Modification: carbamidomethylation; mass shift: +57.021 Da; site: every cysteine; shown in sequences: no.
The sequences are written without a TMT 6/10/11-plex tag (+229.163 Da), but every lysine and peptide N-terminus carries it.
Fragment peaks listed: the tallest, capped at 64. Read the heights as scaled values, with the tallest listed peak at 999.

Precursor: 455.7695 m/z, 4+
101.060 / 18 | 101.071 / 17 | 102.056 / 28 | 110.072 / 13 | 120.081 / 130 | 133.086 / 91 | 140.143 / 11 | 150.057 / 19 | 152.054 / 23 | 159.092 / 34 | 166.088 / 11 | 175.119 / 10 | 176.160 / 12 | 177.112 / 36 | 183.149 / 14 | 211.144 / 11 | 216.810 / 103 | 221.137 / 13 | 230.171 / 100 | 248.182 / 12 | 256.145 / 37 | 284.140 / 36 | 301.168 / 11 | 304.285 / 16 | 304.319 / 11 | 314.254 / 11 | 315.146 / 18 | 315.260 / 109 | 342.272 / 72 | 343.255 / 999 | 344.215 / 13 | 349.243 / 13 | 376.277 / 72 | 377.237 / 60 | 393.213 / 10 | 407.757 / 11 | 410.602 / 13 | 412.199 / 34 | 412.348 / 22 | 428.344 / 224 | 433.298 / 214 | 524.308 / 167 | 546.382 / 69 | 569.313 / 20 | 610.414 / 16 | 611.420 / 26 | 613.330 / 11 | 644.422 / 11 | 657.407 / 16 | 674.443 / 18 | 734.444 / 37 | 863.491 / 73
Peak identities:
| m/z | ion |
|---|---|
| 376.277 | y1 +K |
| 433.298 | y2 +G |
| 546.382 | y3 +I |
| 674.443 | y4 +Q |
| 377.237 | b1 +F |
| 524.308 | b2 +F |
| 734.444 | b4 +PL |
| 863.491 | b5 +E |
| 657.407 | y4-NH3 |
| 349.243 | a1 |
| 412.199 | int(PWQ) |
| 101.071 | imm Q |
| 102.056 | imm E |
| 120.081 | imm F |
| 159.092 | imm W |
| 230.171 | tag ion |
Putative peptide: FFPLEPWQIGK
Chance of being right: 99%
Not ruled out: none
Chemical formula: C85[13C]8H136N16[15N]2O19
Cleavages seen: 8 of 10
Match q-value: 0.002
Protein: D-dopachrome decarboxylase (Ddt, P80254)
Location: 100-110
Protein's organism: Rattus norvegicus
Stretches of unproven order: P3-L4, P6-W7

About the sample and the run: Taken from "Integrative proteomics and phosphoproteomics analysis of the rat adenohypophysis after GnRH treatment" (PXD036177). Sample: Rattus norvegicus. Sample conditions: material: adenohypophysis; multiplexed conditions: negative control and GnRH (gonadorelin) treated. Digested with trypsin. The peptide ions were fragmented by HCD; the mass spectrometer was Q Exactive HF.